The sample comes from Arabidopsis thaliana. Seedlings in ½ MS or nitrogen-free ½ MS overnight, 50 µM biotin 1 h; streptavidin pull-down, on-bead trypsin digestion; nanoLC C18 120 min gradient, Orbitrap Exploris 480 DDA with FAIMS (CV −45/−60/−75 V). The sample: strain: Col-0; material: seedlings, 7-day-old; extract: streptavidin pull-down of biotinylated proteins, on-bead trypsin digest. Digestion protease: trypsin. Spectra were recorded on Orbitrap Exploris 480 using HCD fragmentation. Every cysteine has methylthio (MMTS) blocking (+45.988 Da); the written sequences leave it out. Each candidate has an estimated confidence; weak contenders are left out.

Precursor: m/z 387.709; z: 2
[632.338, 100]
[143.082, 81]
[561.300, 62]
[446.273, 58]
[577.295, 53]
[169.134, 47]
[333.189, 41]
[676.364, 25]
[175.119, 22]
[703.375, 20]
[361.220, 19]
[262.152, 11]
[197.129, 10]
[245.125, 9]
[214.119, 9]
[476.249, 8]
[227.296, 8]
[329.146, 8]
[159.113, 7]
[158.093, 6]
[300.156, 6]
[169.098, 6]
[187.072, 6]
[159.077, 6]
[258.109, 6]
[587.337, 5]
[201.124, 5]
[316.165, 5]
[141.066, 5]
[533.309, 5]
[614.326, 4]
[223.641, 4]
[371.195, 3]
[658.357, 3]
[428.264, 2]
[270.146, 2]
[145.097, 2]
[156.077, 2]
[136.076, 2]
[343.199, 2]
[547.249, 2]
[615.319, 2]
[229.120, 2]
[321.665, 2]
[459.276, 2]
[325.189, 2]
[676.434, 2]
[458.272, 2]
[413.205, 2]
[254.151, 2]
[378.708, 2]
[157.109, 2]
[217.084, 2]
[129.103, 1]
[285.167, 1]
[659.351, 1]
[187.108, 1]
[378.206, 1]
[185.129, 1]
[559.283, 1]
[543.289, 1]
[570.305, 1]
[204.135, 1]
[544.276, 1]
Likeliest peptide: AAADITGR
How sure: firm, 99%
Alternatives: n/a
Modifications: none
Theoretical neutral mass: 773.4032 Da
Cleavages seen: 6 of 7
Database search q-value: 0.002
Order not shown by the fragments: T6-G7
Ions assigned: 175.119 (y1+), 333.189 (y3+), 446.273 (y4+), 223.641 (y4++), 561.300 (y5+), 632.338 (y6+), 703.375 (y7+), 143.082 (b2+), 214.119 (b3+), 329.146 (b4+), 157.109 (y1-H2O+), 158.093 (y1-NH3+), 316.165 (y3-NH3+), 428.264 (y4-H2O+), 543.289 (y5-H2O+), 544.276 (y5-NH3+), 614.326 (y6-H2O+), 378.708 (parent-H2O++), 141.066 (int(TG-H2O)), 159.077 (int(TG)), 187.072 (int(AD)), 201.124 (int(DI-CO)), 229.120 (int(DI)), 258.109 (int(AAD)), 300.156 (int(ADI)), 371.195 (int(AADI))